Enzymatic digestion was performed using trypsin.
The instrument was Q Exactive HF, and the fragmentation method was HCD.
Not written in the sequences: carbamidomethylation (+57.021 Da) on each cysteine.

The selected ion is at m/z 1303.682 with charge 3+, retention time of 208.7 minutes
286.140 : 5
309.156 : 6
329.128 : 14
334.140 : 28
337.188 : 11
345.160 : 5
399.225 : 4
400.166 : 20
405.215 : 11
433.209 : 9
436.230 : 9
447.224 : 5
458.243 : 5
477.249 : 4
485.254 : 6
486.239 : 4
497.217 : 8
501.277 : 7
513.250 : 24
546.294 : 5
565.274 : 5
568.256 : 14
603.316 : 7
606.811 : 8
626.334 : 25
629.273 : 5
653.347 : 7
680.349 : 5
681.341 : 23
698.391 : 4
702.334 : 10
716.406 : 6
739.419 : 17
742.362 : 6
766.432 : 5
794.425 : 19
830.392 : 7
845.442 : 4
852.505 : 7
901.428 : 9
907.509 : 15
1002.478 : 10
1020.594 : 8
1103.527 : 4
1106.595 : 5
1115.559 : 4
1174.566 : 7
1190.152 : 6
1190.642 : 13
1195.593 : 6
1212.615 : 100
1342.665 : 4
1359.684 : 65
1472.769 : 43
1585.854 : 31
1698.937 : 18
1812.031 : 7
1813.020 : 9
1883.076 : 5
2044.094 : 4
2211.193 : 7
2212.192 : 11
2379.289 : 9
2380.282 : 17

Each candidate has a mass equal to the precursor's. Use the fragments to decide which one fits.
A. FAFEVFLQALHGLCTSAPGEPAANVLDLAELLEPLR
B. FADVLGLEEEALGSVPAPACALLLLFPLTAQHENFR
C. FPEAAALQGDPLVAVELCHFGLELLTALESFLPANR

B; FADVLGLEEEALGSVPAPACALLLLFPLTAQHENFR. How many b and y ions match? 0 for A, 26 for B and 0 for C.

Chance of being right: 99%
Assignments:
y3	436.230
y4	565.274
y5	702.334
y6	830.392
y7	901.428
y8	1002.478
y9	1115.559
y10	1212.615
y10++	606.811
y11	1359.684
y11++	680.349
y12	1472.769
y13	1585.854
y14	1698.937
y15	1812.031
y16	1883.076
y19	2211.193
y21	2379.289
b3	334.140
b4	433.209
b5	546.294
b6	603.316
b7	716.406
b8	845.442
b10	1103.527
b11	1174.566
y10-NH3	1195.593
y11-NH3	1342.665
b7-H2O	698.391
a4	405.215
internal ADV	286.140
internal PAC	329.128
internal PAPA	337.188
internal CAL	345.160
internal ADVL	399.225
internal APAC	400.166
internal CALL	458.243
internal PAPAC	497.217
internal PACAL	513.250
internal PAPACA	568.256
internal PACALL	626.334
y15 isotope	1813.020
y19 isotope	2212.192
y21 isotope	2380.282